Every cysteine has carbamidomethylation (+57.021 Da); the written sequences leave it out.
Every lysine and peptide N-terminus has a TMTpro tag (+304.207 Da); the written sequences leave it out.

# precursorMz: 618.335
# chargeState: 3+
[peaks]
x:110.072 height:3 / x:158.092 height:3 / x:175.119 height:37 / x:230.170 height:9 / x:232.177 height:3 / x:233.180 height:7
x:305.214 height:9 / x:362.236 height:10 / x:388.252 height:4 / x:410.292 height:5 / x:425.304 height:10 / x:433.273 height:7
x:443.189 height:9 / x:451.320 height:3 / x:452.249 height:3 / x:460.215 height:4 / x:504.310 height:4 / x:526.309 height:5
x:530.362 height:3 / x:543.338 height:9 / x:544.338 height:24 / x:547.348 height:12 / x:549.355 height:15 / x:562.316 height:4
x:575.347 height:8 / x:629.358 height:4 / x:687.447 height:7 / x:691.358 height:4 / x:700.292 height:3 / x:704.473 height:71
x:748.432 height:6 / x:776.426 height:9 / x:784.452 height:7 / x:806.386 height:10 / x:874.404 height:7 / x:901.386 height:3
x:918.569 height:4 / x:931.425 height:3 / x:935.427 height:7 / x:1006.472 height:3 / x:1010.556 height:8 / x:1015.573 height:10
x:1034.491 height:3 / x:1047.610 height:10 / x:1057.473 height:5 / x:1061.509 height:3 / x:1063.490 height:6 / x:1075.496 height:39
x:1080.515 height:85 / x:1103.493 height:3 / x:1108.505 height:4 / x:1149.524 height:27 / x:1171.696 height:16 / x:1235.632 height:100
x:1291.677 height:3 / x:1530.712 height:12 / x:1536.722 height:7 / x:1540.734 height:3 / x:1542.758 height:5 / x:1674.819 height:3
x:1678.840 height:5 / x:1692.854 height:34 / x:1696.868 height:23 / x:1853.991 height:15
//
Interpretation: QEEDEVDPKR [0.99]
PTMs: only the fixed ones; Chemical formula: C66[13C]14H131N17[15N]4O28; Matched intensity: 26%; Cleavages seen: 8 of 9; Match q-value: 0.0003; Measured neutral mass: 1851.983 Da
Assignments: 158.092 is y1-NH3, 175.119 is y1, 305.214 is tag ion, 433.273 is b1, 562.316 is b2, 687.447 is y3-NH3, 691.358 is b3, 704.473 is y3, 806.386 is b4, 918.569 is y5, 935.427 is b5, 1034.491 is b6, 1047.610 is y6, 1149.524 is b7, 1291.677 is y8

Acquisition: Source organism: Python bivittatus. Sample details: material: heart ventricle tissue; mixed: pooled feeding timepoints (TMT multiplex). Cleaved with trypsin. Instrument for these spectra: Q Exactive HF-X. Fragment m/z values are singly charged equivalents where a charge could be assigned, and as recorded otherwise.